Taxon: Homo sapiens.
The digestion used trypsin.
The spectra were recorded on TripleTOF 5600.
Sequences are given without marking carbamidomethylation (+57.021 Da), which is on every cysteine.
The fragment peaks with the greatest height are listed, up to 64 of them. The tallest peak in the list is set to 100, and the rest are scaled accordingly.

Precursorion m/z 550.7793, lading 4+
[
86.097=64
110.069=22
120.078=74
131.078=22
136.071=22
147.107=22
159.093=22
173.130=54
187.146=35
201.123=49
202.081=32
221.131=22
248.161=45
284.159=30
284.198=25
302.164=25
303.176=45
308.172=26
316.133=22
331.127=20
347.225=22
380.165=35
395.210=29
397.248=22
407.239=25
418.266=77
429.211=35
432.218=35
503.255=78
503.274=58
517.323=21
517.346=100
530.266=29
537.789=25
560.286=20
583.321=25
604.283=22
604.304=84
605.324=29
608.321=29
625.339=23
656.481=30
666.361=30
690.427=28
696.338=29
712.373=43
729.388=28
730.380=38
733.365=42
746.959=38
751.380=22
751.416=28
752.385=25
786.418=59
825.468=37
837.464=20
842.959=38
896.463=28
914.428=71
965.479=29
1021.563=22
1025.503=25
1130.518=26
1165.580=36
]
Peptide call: TVTIWEIINSEYFTAEQR
Chance of being right: 99%
Competing matches: none close
Modified residues: none; Elemental formula: C100H150N24O32; Mass error: +1.5 ppm; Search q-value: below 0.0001; Measured neutral mass: 2199.088 Da; Order not fixed by the main ion series: T1-V2, T3-E6, I7-N9, S10-E11, Q17-R18
Matched peaks:
86.097  Imm-L/I
120.078  Imm-F
159.093  Imm-W
173.130  a2
201.123  b2
284.159  b3-H2O
303.176  y2
397.248  b4-H2O
429.211  IWE internal
432.218  y3
503.255  y4
583.321  b5-H2O
604.304  y5
712.373  b6-H2O
730.380  b6
733.365  y6-H2O
751.380  y6
914.428  y7
1130.518  y9